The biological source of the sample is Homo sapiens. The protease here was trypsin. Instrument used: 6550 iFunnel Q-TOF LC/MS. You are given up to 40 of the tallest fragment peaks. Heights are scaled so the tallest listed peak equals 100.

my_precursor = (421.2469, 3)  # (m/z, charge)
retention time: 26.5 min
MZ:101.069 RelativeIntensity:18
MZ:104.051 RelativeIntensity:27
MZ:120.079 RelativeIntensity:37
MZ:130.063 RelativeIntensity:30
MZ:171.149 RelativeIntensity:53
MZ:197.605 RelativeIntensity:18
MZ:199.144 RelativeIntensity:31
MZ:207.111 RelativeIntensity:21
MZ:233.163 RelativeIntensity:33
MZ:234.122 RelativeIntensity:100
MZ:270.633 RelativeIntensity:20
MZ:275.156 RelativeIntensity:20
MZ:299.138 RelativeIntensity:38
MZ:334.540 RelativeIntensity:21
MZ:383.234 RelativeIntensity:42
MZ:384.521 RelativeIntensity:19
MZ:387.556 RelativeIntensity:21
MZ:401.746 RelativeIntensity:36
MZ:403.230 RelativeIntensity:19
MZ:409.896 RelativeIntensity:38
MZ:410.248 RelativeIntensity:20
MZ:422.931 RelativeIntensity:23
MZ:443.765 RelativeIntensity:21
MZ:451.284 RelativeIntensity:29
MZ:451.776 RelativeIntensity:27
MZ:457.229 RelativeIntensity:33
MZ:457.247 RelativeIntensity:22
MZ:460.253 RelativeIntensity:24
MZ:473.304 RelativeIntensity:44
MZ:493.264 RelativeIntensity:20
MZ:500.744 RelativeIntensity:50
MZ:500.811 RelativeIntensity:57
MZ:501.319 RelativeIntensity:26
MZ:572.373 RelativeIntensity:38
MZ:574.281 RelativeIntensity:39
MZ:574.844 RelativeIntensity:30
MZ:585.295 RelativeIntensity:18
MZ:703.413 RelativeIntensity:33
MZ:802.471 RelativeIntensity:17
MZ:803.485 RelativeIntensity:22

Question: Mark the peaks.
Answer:
* 104.05 = immonium M
* 120.08 = immonium F
* 234.12 = a2
* 383.23 = y10^3
* 401.75 = y7^2
* 451.28 = y8^2
* 460.25 = b4
* 473.30 = y4
* 500.81 = y9^2
* 572.37 = y5
* 703.41 = y6
* 802.47 = y7

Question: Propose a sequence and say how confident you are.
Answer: NFVVVMVTKPK
Estimated confidence: 99%
Other candidates: none